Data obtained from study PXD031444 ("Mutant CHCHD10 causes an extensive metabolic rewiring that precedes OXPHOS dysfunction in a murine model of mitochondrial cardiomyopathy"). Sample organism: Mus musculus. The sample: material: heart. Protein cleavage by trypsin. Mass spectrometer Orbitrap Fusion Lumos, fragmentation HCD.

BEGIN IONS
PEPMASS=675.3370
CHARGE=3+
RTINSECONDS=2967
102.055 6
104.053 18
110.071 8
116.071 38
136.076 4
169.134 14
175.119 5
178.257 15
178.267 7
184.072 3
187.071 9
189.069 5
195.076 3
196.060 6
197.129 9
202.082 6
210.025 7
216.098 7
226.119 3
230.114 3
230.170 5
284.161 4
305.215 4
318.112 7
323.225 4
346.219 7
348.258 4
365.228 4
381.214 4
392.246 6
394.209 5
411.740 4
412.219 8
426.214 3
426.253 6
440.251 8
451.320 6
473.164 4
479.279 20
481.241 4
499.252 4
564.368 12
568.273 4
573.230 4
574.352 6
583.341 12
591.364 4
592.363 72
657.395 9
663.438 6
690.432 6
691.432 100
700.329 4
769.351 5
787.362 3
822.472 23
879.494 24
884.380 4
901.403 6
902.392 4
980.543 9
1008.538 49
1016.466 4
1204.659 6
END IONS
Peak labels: 116.071 -> y1, 230.114 -> y2, 1016.466 -> y10, 392.246 -> b1, 479.279 -> b2, 592.363 -> b3, 691.432 -> b4, 822.472 -> b5, 879.494 -> b6, 1008.538 -> b7, 1204.659 -> b9, 901.403 -> y9-H2O, 902.392 -> y9-NH3, 574.352 -> b3-H2O, 564.368 -> a3, 663.438 -> a4, 980.543 -> a7, 169.134 -> internal PV-CO, 184.072 -> internal SN-H2O, 187.071 -> internal GE, 189.069 -> internal MG, 197.129 -> internal PV, 202.082 -> internal SN, 216.098 -> internal SQ, 284.161 -> internal PVS, 318.112 -> internal MGE, 412.219 -> internal PVSQ, 499.252 -> internal PVSQS, 102.055 -> immonium E, 104.053 -> immonium M, 305.215 -> cleaved tag
Best match: (tmtpro)-SSIVMGEPVSQSSNSNP
Est. probability: 99%
Other candidates: none
Chemical formula: C77[13C]7H139N21[15N]2O32S
Calculated mass: 2022.9853 Da
Precursor error: +1.9 ppm
Backbone bonds with an ion: 10 of 16
Source protein: Polyribonucleotide nucleotidyltransferase 1, mitochondrial (Pnpt1, Q8K1R3)
Order not shown by the fragments: P8-V9, S10-S15